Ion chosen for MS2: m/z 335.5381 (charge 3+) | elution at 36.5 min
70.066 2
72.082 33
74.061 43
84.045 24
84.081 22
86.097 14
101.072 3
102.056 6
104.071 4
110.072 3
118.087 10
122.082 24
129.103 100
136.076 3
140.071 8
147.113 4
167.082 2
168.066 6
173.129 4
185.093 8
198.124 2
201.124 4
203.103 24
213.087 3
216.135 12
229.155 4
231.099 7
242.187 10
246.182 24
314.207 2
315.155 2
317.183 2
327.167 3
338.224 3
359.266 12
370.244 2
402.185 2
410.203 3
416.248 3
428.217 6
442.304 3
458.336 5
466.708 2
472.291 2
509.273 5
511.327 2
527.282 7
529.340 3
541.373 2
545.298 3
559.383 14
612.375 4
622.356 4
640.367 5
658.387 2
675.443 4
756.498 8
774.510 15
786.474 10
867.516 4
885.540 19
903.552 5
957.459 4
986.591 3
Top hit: TESKTVIKV (prob. 99%)
PTMs: none
Calculated mass: 1003.5914 Da
Error: +1.1 ppm
Share of listed intensity explained: 58%
Bonds covered: 7 of 8
Observed mass: 1003.592 Da
Order not fixed by the main ion series: S3-K4
Marked peaks:
y1 118.087
y2 246.182
y3 359.266
y4 458.336
y5 559.383
y7 774.510
y8 903.552
b2 231.099
y2-NH3 229.155
y5-H2O 541.373
y7-H2O 756.498
y8-H2O 885.540
b2-H2O 213.087
b4-H2O 428.217
a1 74.061
a2 203.103
int. TV-CO 173.129
int. SK-H2O 198.124
int. TV 201.124
int. SK 216.135
int. IK 242.187
int. TVI 314.207
int. SKT 317.183
int. KTVI 442.304
immonium V 72.082
immonium E-H2O 84.045
immonium K-NH3 84.081
immonium L/I 86.097
immonium E 102.056

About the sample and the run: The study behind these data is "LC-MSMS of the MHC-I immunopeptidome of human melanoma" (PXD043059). Sample organism: Homo sapiens. Experimental condition: extract: MHC class I immunoprecipitated peptides. Measurement was carried out with no protease digestion. Acquired on orbitrap.